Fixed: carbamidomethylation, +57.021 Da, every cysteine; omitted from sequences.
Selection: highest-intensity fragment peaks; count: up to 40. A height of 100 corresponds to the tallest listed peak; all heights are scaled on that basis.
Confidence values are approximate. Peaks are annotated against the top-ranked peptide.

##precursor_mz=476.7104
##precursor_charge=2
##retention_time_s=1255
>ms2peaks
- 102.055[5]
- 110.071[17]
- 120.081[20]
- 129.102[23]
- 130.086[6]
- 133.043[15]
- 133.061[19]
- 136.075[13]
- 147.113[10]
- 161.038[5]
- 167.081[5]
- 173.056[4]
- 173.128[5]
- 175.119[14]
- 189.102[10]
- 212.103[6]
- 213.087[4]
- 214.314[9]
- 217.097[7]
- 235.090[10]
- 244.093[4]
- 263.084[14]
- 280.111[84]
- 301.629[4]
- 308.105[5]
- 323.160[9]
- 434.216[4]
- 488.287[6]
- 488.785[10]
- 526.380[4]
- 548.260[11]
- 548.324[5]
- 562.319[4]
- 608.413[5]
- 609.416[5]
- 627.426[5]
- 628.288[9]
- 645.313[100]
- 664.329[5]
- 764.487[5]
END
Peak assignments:
* 175.119 = y_1
* 434.216 = y_3
* 548.260 = y_4
* 645.313 = y_5
* 323.160 = y_5(2+)
* 308.105 = b_2
* 628.288 = y_5-NH3
* 133.043 = a_1
* 280.111 = a_2
* 212.103 = int(PN)
* 120.081 = Imm-F
Matches:
  CFPNMQR | fairly high
Chemical formula: C39H61N13O11S2
Share of listed intensity explained: 55%
Precursor neutral mass: 951.406 Da
Residues the ladder does not order: C1-F2, M5-Q6

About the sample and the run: The sample was sourced from Xenopus laevis. Sample details: material: calvaria bone (frontoparietal); time: stage NF60 (metamorphic tadpole). The digesting enzyme was trypsin. For these measurements the instrument was Q Exactive HF-X and fragmentation was done by HCD.